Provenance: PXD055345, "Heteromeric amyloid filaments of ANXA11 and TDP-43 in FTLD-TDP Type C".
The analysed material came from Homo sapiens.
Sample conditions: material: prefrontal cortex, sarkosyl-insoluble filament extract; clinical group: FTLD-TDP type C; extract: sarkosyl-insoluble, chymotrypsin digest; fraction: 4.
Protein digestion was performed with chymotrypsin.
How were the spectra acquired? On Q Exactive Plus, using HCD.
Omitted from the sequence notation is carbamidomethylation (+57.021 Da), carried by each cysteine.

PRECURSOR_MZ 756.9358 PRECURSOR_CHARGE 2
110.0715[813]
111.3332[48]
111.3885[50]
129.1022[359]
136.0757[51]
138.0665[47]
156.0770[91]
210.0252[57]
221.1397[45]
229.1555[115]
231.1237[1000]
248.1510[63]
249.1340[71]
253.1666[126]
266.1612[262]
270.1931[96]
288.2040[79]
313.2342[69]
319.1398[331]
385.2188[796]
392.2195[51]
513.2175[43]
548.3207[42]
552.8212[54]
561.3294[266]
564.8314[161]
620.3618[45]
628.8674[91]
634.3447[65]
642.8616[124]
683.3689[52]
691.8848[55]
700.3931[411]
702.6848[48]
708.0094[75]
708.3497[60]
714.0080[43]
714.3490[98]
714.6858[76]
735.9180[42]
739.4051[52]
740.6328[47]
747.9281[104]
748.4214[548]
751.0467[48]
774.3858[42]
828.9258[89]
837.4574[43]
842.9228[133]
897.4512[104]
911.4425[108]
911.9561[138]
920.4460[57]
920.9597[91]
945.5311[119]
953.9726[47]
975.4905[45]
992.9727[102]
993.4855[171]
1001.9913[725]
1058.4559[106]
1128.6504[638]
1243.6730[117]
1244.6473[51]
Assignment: LRDPNLQKRYPL
Match confidence: 99%
Monoisotopic mass: 1511.8572 Da; Bonds covered: 7 of 11; From protein: Acyl-coenzyme A thioesterase 8 (ACOT8, O14734); Taxon: Homo sapiens
Ion assignments:
229.1555	y2
392.2195	y3
548.3207	y4
1128.6504	y9
564.8314	y9++
1243.6730	y10
700.3931	y11++
270.1931	b2
385.2188	b3
837.4574	b7
561.3294	b9++
642.8616	b10++
691.8848	y11-NH3++
253.1666	b2-NH3
552.8212	b9-NH3++
634.3447	b10-NH3++
747.9281	prec-H2O++
748.4214	prec-NH3++
136.0757	Imm-Y